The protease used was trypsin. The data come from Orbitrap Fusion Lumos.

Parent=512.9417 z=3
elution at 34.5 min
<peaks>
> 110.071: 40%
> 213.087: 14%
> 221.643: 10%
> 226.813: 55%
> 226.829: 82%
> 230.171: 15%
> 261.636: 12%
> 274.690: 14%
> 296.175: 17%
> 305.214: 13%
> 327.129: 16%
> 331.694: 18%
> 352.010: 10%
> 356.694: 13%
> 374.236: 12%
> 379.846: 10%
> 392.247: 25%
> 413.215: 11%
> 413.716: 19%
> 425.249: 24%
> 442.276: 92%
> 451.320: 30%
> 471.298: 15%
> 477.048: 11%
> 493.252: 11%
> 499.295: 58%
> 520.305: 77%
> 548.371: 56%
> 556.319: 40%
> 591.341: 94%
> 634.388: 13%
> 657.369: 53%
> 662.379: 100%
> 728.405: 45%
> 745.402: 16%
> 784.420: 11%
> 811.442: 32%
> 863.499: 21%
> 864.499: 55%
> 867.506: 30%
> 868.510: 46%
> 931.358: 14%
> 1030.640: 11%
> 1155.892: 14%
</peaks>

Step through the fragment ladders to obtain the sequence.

Precursor: m/z 512.9417; charge: 3+; neutral mass: 1535.803 Da.

The y ions, taken from the C-terminus, build up from water plus a proton (19.018):
y? 442.276: +423.258 = a gap of unknown composition
y? 556.319: +114.043 = N
y? 657.369: +101.050 = T
y? 728.405: +71.036 = A
Step from the final y ion to the whole peptide (MH+): 808.41 = a gap of unknown composition

Here is the b series, read from the N-terminus and starting from a proton (1.007):
b1 392.247: +391.240 = S with the terminal +304.21
b2 520.305: +128.058 = Q
b3 591.341: +71.036 = A
b4 662.379: +71.038 = A

Given the precursor mass, the b ion at 662.379 and the y ion at 728.405 break bonds that are 147.03 apart: M(+15.99)

Combined: [TMTpro]-SQAAM[Oxidation]ATN[423.258 Da]. These steps give only the mass of each gap.

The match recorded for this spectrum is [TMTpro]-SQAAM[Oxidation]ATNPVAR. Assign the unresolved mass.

423.258 Da is PVAR, whose residues add up to 423.259.
Calculated mass 1535.805 Da; observed 1535.803 Da.

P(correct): 99%
Fragment ions:
  221.643 y4²⁺
  305.214 whole tag
  392.247 b1
  425.249 y4-NH3
  442.276 y4
  520.305 b2
  556.319 y5
  591.341 b3
  634.388 a4
  657.369 y6
  662.379 b4
  728.405 y7
  811.442 y8-CH4SO